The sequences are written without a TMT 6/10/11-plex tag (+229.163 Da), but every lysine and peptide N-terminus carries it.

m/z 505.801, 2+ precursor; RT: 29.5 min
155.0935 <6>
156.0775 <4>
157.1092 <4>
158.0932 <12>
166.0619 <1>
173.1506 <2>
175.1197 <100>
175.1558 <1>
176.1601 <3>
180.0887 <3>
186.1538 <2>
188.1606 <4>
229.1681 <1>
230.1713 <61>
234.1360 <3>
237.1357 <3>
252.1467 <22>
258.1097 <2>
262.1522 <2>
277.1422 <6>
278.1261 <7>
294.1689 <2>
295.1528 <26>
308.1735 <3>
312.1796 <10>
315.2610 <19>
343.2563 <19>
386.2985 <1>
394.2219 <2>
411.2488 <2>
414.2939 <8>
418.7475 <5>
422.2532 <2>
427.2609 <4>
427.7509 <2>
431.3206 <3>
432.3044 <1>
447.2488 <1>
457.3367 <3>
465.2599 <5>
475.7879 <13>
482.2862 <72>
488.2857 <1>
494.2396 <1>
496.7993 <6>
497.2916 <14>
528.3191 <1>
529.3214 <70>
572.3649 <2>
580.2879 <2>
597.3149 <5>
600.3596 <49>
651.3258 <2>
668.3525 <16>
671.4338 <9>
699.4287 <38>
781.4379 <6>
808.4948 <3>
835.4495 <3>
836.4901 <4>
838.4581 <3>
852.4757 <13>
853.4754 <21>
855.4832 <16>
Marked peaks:
157.1092: y1-H2O
158.0932: y1-NH3
175.1197: y1
230.1713: cleaved tag
237.1357: int VH
258.1097: int ADA
294.1689: y2-H2O
295.1528: y2-NH3
308.1735: int AVH
312.1796: y2
315.2610: a1
343.2563: b1
386.2985: a2
394.2219: y3-NH3
411.2488: y3
414.2939: b2
418.7475: b6++
465.2599: y4-NH3
482.2862: y4
496.7993: p-H2O++
497.2916: p-NH3++
529.3214: b3
572.3649: a4
580.2879: y5-NH3
597.3149: y5
600.3596: b4
651.3258: y6-NH3
668.3525: y6
671.4338: a5
699.4287: b5
808.4948: a6
836.4901: b6
Candidate: IADAVHR
Posterior probability: 99%
Modified residues: only the fixed ones; Chemical formula: C41[13C]4H76N13[15N]O12; Explained intensity: 78%; Backbone bonds with an ion: 6 of 6; Observed mass: 1009.587 Da; Order taken from the database: none

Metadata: The sample was taken from Drosophila melanogaster. Recorded for this sample: run type: fraction series; strain: w1118; material: thorax (skeletal muscle), male; mixed conditions: age 1 week and 8 weeks; fraction: 15. For digestion, trypsin was used. Spectra were acquired by HCD fragmentation; the instrument was Orbitrap Fusion.